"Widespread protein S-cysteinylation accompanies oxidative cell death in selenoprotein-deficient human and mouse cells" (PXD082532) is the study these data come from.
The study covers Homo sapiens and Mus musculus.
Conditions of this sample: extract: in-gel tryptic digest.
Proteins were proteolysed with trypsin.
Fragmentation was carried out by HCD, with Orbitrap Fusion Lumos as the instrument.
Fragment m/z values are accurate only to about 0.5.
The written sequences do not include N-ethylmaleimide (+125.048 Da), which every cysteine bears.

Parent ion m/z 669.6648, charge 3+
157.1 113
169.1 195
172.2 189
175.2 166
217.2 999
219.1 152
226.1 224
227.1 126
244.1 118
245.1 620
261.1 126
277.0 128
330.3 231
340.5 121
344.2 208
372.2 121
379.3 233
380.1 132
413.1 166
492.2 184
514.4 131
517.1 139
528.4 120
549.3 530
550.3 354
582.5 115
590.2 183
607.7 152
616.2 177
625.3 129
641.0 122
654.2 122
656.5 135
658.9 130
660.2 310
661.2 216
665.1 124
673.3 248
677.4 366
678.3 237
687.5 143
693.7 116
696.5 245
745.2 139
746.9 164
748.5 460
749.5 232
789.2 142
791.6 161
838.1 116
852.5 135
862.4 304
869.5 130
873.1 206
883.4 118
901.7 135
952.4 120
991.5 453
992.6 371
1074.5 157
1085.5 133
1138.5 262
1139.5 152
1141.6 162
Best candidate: MLVSGQGPVM[Oxidation]ENAQGLGFR - secure, 99%
Modifications: oxidation on M10 | Chemical formula: C85H139N25O27S2 | Precursor error: +0.6 ppm | Backbone bonds with an ion: 13 of 18 | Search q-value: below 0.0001 | Precursor neutral mass: 2005.973 Da
Interpreted peaks: y1 = 175.2, y3 = 379.3, y4 = 492.2, y5 = 549.3, y6 = 677.4, y7 = 748.5, y8 = 862.4, y9 = 991.5, y10 = 1138.5, y13 2+ = 696.5, b2 = 245.1, b3 = 344.2, b6 = 616.2, b7 = 673.3, b9 = 869.5, y1-H2O = 157.1, a2 = 217.2, y7 iso1 = 749.5, y10 iso1 = 1139.5